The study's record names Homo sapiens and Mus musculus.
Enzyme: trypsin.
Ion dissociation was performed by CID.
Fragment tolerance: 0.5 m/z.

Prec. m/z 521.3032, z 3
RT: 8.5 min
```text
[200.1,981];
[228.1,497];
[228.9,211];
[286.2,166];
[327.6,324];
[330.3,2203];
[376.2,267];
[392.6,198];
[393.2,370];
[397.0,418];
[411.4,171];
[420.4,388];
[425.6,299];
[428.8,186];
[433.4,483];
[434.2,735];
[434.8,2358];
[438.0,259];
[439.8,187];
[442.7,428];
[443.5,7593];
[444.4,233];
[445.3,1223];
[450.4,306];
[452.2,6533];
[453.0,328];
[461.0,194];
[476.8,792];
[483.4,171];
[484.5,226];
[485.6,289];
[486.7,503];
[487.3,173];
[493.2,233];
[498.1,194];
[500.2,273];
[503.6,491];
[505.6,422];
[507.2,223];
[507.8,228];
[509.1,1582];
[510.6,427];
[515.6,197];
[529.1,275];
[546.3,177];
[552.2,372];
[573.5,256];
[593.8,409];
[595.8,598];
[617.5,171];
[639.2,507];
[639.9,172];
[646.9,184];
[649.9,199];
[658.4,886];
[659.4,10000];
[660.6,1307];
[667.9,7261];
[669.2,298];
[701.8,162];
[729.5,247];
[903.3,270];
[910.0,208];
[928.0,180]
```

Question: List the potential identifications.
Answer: NIGSSSK(+229.16)PGEK(+229.16), confident, 99%

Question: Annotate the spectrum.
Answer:
ion	m/z
y1	376.2
y4	659.4
y4²⁺	330.3
y5²⁺	509.1
y9²⁺	667.9
b2	228.1
b7²⁺	452.2
b10²⁺	593.8
b7-H2O²⁺	443.5
a2	200.1
y4 M+1	660.6